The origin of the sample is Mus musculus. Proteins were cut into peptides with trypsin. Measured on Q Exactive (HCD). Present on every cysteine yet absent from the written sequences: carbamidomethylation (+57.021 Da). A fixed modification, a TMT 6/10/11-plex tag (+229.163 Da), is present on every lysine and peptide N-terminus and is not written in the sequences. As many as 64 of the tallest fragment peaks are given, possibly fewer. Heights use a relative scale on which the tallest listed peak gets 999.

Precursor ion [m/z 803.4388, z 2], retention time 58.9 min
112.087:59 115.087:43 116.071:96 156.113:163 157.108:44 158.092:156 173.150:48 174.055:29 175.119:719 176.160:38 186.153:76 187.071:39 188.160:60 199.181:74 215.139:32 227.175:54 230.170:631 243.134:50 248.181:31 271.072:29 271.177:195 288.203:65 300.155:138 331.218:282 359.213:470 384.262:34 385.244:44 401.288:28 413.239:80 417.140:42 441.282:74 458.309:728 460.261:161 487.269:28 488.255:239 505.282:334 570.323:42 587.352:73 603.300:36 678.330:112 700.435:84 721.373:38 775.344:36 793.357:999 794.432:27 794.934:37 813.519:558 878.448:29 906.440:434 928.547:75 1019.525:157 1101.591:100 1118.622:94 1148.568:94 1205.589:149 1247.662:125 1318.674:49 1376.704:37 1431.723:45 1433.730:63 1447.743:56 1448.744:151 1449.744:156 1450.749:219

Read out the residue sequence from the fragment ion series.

The precursor sits at m/z 803.4388 with charge 2+, so the neutral mass is 1604.863 Da.

y ladder as read from the C-terminus, with water plus a proton (19.018) as the base:
y1 175.119: +156.101 = R
y2 288.203: +113.084 = L/I
y3 401.288: +113.085 = L/I
y4 458.309: +57.021 = G
y5 587.352: +129.043 = E
y6 700.435: +113.083 = L/I
y7 813.519: +113.084 = L/I
y8 928.547: +115.028 = D
y9 1118.622: +190.075 = W(+3.99)
y10 1247.662: +129.040 = E
MH+ - last y ion: 358.21 = E with the terminal +229.16

b-ion series, N-terminus onward, starting at 1.007 (a proton):
b1 359.213: +358.206 = E with the terminal +229.16
b2 488.255: +129.042 = E
b3 678.330: +190.075 = W(+3.99)
b4 793.357: +115.027 = D
b5 906.440: +113.083 = L/I
b6 1019.525: +113.085 = L/I
b7 1148.568: +129.043 = E
b8 1205.589: +57.021 = G
b9 1318.674: +113.085 = L/I
(MH+ - H2O) less the final b ion: 269.19 = a gap (could be L/I + R, in either order)

The matched peptide reads EEW(+3.99)DIIEGLIR and has a calculated mass of 1604.861 Da. These steps cannot tell L from I.

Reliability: high
Peak assignments:
ion	m/z
b4	793.357
y4	458.309
y1	175.119
tag ion	230.170
y7	813.519
b1	359.213
b5	906.440
a1	331.218
b2	488.255
y2-NH3	271.177
a2	460.261
b6	1019.525
y1-NH3	158.092
b8	1205.589
internal IEG	300.155
y10	1247.662
b3	678.330
y9-NH3	1101.591
y9	1118.622
b7	1148.568
y6	700.435
internal IIEG	413.239
y8	928.547
internal II-CO	199.181
y4-NH3	441.282
y5	587.352
y2	288.203
immonium R-NH3	112.087
internal II	227.175
internal IE	243.134
b9	1318.674
y1-H2O	157.108
y5-NH3	570.323
internal EG	187.071
prec-H2O++ iso1	794.934
b4-H2O	775.344
y3-NH3	384.262
internal IE-CO	215.139
a5	878.448
y3	401.288
prec-H2O++	794.432